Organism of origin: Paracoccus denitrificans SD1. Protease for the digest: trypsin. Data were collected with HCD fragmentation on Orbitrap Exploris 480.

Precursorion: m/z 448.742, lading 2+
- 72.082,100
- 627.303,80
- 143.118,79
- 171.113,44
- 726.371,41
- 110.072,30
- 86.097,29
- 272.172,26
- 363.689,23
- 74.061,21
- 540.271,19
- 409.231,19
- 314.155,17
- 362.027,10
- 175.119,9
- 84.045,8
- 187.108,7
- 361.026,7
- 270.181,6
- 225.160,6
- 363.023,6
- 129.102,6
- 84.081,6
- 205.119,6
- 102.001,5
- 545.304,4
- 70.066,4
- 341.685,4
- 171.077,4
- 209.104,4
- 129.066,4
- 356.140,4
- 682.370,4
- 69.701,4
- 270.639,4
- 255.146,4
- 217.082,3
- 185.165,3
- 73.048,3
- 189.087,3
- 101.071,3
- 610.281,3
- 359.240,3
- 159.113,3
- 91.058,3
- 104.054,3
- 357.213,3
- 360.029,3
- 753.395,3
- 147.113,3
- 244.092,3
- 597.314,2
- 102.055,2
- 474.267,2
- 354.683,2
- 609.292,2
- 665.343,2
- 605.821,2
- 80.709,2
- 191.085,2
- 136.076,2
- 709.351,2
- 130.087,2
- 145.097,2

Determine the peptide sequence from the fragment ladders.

The neutral mass of the precursor (m/z 448.742, 2+) is 895.469 Da.

The y series is read from the C-terminus and starts from water plus a proton (19.018):
y1 175.119: +156.101 = R
y2 272.172: +97.053 = P
y3 409.231: +137.059 = H
y4 540.271: +131.040 = M
y5 627.303: +87.032 = S
y6 726.371: +99.068 = V
Difference between MH+ and the last y ion: 170.11 = a gap that fits A + V, or G + L/I (order open)

b-ion ladder, read starting at the N-terminus, from a single proton (1.007):
b2 171.113: +170.106 = a gap that fits A + V, or G + L/I (order open)
b3 270.181: +99.068 = V
b4 357.213: +87.032 = S

So far the sequence reads [170.106 Da]VSMHPR, with masses in place of the unread parts.

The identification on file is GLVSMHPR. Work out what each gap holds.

GL weighs 170.106, for the gap of 170.106.
Its calculated mass is 895.470 Da, and the precursor gives 895.469.

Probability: 99%
Matched peaks:
70.066	P immonium
72.082	V immonium
86.097	L/I immonium
104.054	M immonium
110.072	H immonium
143.118	a2
159.113	int. VS-CO
171.113	b2
175.119	y1
187.108	int. VS
255.146	y2-NH3
270.181	b3
270.639	y4++
272.172	y2
314.155	y5++
354.683	y6-H2O++
356.140	int. SMH
357.213	b4
363.689	y6++
409.231	y3
540.271	y4
609.292	y5-H2O
610.281	y5-NH3
627.303	y5
709.351	y6-NH3
726.371	y6